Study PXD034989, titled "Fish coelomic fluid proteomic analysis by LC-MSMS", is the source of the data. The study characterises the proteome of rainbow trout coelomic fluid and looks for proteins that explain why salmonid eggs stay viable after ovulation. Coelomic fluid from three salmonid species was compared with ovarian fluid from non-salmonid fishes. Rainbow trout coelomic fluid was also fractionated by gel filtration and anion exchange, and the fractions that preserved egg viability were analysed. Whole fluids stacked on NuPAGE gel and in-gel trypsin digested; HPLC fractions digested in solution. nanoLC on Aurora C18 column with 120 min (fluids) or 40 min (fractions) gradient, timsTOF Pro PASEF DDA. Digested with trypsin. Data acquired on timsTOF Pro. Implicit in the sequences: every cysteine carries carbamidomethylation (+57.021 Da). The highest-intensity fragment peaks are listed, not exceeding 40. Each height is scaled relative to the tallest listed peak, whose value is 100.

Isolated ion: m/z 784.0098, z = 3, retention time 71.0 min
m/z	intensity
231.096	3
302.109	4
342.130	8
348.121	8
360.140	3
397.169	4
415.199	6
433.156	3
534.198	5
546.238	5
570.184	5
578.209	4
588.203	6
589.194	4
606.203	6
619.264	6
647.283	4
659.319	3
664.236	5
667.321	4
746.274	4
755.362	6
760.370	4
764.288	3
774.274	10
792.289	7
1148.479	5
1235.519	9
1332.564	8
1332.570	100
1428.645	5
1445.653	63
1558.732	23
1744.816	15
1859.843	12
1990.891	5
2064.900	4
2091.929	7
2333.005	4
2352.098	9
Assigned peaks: 1332.57 (y12), 1445.65 (y13), 1558.73 (y14), 1744.82 (y15), 1859.84 (y16), 774.27 (b6-18), 1235.52 (y11), 348.12 (internal-TMD), 342.13 (b3-18), 2091.93 (y18), 792.29 (b6), 588.20 (b5-18), 415.20 (internal-DWI), 755.36 (y7), 606.20 (b5), 546.24 (internal-MDWI), 534.20 (internal-TMDW), 1148.48 (y10), 1990.89 (y17), 578.21 (a5), 433.16 (internal-MDW), 360.14 (b3), 764.29 (a6), 231.10 (a2)
Proposed sequence: EETMDWILPSDYDHAEAEAK (prob. 0.99)
Mods: none
Matched intensity: 81%
Bond coverage: 10 of 19
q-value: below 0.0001